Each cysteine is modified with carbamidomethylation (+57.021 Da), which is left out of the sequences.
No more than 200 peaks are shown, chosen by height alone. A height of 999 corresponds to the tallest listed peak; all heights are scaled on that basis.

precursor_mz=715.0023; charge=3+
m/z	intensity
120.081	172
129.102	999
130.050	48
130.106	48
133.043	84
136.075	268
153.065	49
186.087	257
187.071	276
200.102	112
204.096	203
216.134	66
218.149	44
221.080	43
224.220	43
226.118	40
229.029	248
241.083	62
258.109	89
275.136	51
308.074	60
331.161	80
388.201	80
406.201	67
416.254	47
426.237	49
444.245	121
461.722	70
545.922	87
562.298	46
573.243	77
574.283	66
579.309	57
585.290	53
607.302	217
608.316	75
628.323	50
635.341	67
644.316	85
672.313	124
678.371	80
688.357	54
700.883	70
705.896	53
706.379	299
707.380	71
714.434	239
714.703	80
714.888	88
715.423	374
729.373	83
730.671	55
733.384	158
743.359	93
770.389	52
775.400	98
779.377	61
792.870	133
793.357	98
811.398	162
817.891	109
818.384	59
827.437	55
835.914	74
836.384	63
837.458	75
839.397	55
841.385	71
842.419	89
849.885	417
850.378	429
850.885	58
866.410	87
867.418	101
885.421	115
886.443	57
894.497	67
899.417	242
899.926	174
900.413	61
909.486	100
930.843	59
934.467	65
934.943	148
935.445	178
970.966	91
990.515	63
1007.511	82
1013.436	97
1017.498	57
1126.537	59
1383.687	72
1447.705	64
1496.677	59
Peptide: KSDIYVCM(ox)ISYAHNVAAQG, firm, 99%
Modified residues: oxidation on M8
Formula: C92H143N25O30S2
Calculated mass: 2141.9874 Da
Mass error: -1.1 ppm
Backbone bonds with an ion: 13 of 18
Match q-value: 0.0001
Source protein: Rab GDP dissociation inhibitor alpha (GDI1, P31150)
Position in protein: 329-347
Observed mass: 2141.985 Da
Order taken from the database: K1-S2, S10-H13, Q18-G19
Fragment annotation: 204.096: y2, 275.136: y3, 216.134: b2, 331.161: b3, 444.245: b4, 607.302: b5, 706.379: b6, 866.410: b7, 1013.436: b8, 1126.537: b9, 792.870: b13^2, 849.885: b14^2, 899.417: b15^2, 934.943: b16^2, 186.087: y2-H2O, 187.071: y2-NH3, 258.109: y3-NH3, 426.237: b4-H2O, 688.357: b6-H2O, 416.254: a4, 133.043: immonium C(cam), 136.075: immonium Y, 707.380: b6+i, 899.926: b15^2+i, 935.445: b16^2+i

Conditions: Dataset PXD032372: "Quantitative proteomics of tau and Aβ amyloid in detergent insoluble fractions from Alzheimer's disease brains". organism=Homo sapiens. Sample details: material: frontal cortex; clinical group: Alzheimer's disease. Protein cleavage by Lys-N. Measured on Orbitrap Eclipse (HCD).